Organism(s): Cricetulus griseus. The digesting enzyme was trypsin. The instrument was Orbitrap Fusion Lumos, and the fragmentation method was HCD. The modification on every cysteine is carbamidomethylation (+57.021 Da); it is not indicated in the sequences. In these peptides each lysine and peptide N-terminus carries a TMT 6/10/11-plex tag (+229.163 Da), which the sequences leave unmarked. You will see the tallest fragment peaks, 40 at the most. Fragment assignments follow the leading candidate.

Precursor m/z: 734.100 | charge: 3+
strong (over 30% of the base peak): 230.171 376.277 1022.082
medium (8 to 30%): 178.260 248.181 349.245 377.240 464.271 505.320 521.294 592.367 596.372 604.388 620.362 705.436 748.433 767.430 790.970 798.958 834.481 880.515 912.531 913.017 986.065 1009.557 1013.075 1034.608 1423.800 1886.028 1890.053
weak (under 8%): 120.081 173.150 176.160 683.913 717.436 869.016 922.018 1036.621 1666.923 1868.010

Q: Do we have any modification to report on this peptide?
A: No modifications to list.

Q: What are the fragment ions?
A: 376.277 (y1), 505.320 (y2), 604.388 (y3), 705.436 (y4), 834.481 (y5), 596.372 (y6++), 717.436 (y8++), 790.970 (y9++), 869.016 (y11++), 912.531 (y12++), 377.240 (b1), 464.271 (b2), 521.294 (b3), 620.362 (b4), 767.430 (b5), 880.515 (b6), 1009.557 (b7), 683.913 (b8++), 748.433 (b9++), 798.958 (b10++), 913.017 (b12++), 349.245 (a1), 592.367 (a4), 120.081 (F immonium), 230.171 (tag ion)

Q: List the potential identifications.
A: FSGVFLEKETVEK [near certain]

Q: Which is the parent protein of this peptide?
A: Indolethylamine N-methyltransferase (Inmt, G3HJL9), residues 212 to 224.

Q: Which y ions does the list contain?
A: y1, y2, y3, y4, y5, y6, y8, y9, y11 and y12.

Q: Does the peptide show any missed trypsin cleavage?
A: Yes: after K8 (1 in all).